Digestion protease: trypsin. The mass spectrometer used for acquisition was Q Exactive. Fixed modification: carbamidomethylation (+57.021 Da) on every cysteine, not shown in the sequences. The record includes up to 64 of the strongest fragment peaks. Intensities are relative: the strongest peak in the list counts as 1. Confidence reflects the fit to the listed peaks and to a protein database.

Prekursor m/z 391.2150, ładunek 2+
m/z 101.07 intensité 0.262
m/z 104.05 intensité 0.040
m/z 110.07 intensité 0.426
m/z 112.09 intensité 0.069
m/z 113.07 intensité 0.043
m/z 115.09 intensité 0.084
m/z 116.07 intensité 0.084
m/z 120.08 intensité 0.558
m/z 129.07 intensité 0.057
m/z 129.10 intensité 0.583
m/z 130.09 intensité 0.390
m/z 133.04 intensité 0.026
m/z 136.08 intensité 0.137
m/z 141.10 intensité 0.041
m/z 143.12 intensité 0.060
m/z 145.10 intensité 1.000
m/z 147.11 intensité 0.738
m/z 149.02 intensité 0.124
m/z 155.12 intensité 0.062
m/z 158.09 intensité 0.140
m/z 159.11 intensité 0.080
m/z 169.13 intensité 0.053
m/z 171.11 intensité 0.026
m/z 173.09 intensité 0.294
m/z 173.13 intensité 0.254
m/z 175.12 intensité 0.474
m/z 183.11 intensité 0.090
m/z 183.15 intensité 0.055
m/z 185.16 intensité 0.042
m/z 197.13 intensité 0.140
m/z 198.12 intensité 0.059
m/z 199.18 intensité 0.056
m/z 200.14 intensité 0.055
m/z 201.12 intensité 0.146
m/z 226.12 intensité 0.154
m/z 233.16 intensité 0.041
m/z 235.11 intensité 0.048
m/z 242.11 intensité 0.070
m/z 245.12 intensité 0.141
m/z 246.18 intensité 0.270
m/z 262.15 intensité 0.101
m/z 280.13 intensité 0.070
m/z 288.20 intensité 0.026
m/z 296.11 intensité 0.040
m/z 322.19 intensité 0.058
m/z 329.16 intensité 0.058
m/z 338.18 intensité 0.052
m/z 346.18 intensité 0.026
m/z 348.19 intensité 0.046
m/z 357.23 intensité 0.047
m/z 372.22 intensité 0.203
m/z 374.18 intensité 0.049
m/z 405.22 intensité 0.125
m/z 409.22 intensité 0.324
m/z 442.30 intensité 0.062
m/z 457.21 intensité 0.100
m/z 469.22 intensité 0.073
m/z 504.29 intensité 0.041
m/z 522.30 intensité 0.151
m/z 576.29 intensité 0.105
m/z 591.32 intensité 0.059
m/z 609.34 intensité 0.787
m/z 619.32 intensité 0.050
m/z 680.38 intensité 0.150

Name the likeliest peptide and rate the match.
TASLFSR
Confidence: 99%

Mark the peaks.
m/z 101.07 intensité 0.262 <unknown>
m/z 104.05 intensité 0.040 <unknown>
m/z 110.07 intensité 0.426 <unknown>
m/z 112.09 intensité 0.069 <Imm-R-NH3>
m/z 113.07 intensité 0.043 <unknown>
m/z 115.09 intensité 0.084 <unknown>
m/z 116.07 intensité 0.084 <unknown>
m/z 120.08 intensité 0.558 <Imm-F>
m/z 129.07 intensité 0.057 <unknown>
m/z 129.10 intensité 0.583 <unknown>
m/z 130.09 intensité 0.390 <unknown>
m/z 133.04 intensité 0.026 <unknown>
m/z 136.08 intensité 0.137 <unknown>
m/z 141.10 intensité 0.041 <unknown>
m/z 143.12 intensité 0.060 <unknown>
m/z 145.10 intensité 1.000 <a2>
m/z 147.11 intensité 0.738 <unknown>
m/z 149.02 intensité 0.124 <unknown>
m/z 155.12 intensité 0.062 <unknown>
m/z 158.09 intensité 0.140 <y1-NH3>
m/z 159.11 intensité 0.080 <unknown>
m/z 169.13 intensité 0.053 <unknown>
m/z 171.11 intensité 0.026 <unknown>
m/z 173.09 intensité 0.294 <b2>
m/z 173.13 intensité 0.254 <int. SL-CO>
m/z 175.12 intensité 0.474 <y1>
m/z 183.11 intensité 0.090 <int. SL-H2O>
m/z 183.15 intensité 0.055 <unknown>
m/z 185.16 intensité 0.042 <unknown>
m/z 197.13 intensité 0.140 <unknown>
m/z 198.12 intensité 0.059 <unknown>
m/z 199.18 intensité 0.056 <unknown>
m/z 200.14 intensité 0.055 <unknown>
m/z 201.12 intensité 0.146 <int. SL>
m/z 226.12 intensité 0.154 <unknown>
m/z 233.16 intensité 0.041 <unknown>
m/z 235.11 intensité 0.048 <int. FS>
m/z 242.11 intensité 0.070 <b3-H2O>
m/z 245.12 intensité 0.141 <y2-NH3>
m/z 246.18 intensité 0.270 <unknown>
m/z 262.15 intensité 0.101 <y2>
m/z 280.13 intensité 0.070 <unknown>
m/z 288.20 intensité 0.026 <unknown>
m/z 296.11 intensité 0.040 <unknown>
m/z 322.19 intensité 0.058 <unknown>
m/z 329.16 intensité 0.058 <unknown>
m/z 338.18 intensité 0.052 <unknown>
m/z 346.18 intensité 0.026 <unknown>
m/z 348.19 intensité 0.046 <int. SLF>
m/z 357.23 intensité 0.047 <unknown>
m/z 372.22 intensité 0.203 <unknown>
m/z 374.18 intensité 0.049 <unknown>
m/z 405.22 intensité 0.125 <unknown>
m/z 409.22 intensité 0.324 <y3>
m/z 442.30 intensité 0.062 <unknown>
m/z 457.21 intensité 0.100 <unknown>
m/z 469.22 intensité 0.073 <unknown>
m/z 504.29 intensité 0.041 <y4-H2O>
m/z 522.30 intensité 0.151 <y4>
m/z 576.29 intensité 0.105 <unknown>
m/z 591.32 intensité 0.059 <y5-H2O>
m/z 609.34 intensité 0.787 <y5>
m/z 619.32 intensité 0.050 <unknown>
m/z 680.38 intensité 0.150 <y6>